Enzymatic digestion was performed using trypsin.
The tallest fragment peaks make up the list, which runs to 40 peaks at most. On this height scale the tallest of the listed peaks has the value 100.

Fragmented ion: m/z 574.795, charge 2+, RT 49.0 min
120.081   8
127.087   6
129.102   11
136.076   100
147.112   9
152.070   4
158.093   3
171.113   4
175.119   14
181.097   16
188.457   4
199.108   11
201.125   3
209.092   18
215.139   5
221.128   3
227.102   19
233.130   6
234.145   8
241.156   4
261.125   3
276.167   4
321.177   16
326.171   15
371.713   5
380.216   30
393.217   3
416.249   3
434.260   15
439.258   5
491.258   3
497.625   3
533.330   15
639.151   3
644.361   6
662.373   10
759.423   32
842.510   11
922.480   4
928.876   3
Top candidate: EPYPEVLSSK
Confidence: 99%
Lower-ranked matches: none in contention
Modified residues: none | Matched intensity: 76% | Cleavages seen: 8 of 9 | Organism: Salpingoeca rosetta
Fragment matches: 147.112 (y1); 234.145 (y2); 321.177 (y3); 434.260 (y4); 533.330 (y5); 662.373 (y6); 759.423 (y7); 380.216 (y7^2); 922.480 (y8); 227.102 (b2); 129.102 (y1-18); 416.249 (y4-18); 644.361 (y6-18); 209.092 (b2-18); 199.108 (a2); 201.125 (int(LS)); 233.130 (int(PY-28)); 261.125 (int(PY)); 326.171 (int(PEV)); 439.258 (int(PEVL)); 136.076 (immonium Y)